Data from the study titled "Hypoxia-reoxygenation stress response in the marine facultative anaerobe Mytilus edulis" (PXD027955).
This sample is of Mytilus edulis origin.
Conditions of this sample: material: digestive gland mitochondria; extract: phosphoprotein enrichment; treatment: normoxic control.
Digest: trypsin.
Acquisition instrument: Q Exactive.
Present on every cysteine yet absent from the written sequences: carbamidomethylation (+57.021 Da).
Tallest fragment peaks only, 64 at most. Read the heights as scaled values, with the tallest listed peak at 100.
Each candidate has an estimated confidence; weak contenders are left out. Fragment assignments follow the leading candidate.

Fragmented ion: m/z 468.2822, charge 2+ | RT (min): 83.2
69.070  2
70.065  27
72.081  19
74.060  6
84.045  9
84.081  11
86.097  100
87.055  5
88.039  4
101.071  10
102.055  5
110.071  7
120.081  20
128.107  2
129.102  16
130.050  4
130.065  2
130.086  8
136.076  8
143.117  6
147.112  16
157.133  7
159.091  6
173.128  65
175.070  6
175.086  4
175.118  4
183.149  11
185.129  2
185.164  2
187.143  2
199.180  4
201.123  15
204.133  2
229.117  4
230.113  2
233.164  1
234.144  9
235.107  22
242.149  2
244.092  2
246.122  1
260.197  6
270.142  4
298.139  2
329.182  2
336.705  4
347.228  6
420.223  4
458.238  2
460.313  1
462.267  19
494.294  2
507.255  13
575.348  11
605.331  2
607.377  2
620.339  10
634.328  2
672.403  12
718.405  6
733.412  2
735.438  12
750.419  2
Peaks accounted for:
147.11 → y1+
260.20 → y2+
347.23 → y3+
460.31 → y4+
607.38 → y5+
735.44 → y6+
201.12 → b2+
329.18 → b3+
129.10 → y1-H2O+
130.09 → y1-NH3+
458.24 → b4-H2O+
173.13 → a2+
242.15 → int IQ
84.05 → immonium Q-NH3
84.08 → immonium K-NH3
86.10 → immonium L/I
101.07 → immonium Q
120.08 → immonium F
Possible peptides:
  SIQFISLK 99%
Mods: none
Formula: C44H74N10O12
Precursor error: +1.2 ppm
Explained intensity: 52%
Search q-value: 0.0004
Neutral mass: 934.550 Da